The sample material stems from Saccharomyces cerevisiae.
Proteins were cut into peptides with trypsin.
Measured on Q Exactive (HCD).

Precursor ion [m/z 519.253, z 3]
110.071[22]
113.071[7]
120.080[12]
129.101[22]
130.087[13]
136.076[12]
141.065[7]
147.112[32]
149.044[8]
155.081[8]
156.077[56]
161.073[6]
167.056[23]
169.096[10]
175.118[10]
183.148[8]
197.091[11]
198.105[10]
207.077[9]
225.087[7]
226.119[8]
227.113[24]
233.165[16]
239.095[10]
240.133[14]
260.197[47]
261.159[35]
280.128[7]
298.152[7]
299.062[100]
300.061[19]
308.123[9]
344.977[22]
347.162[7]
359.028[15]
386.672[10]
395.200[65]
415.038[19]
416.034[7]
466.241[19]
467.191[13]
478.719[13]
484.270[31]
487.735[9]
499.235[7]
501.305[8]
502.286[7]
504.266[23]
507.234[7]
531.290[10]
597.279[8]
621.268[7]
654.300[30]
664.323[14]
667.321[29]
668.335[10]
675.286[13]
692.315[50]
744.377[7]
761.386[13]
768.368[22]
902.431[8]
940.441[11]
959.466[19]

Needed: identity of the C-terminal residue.
Histidine (H).

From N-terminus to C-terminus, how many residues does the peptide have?
A total of 17 residues.

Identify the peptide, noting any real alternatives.
ANSGHPGAPLGMAPAAH (0.99)

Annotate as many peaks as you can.
110.07: imm(H); 156.08: y1; 198.11: y4(2+); 226.12: int PGA; 227.11: y2; 240.13: int APA; 298.15: y3; 386.67: b9-NH3(2+); 395.20: y4; 466.24: y5; 467.19: b5; 597.28: y6; 621.27: b7; 654.30: y7; 675.29: b8-NH3; 692.32: b8; 902.43: b10; 959.47: b11

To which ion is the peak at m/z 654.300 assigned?
The ion observed at m/z 654.300 is y7. It represents the last 7 residues (GMAPAAH), charge 1+.

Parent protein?
Transketolase 1 (TKL1, P23254), residues 26 to 42.

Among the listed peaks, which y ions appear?
y1, y2, y3, y4, y5, y6 and y7.

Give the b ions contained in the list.
b5, b7, b8, b10 and b11.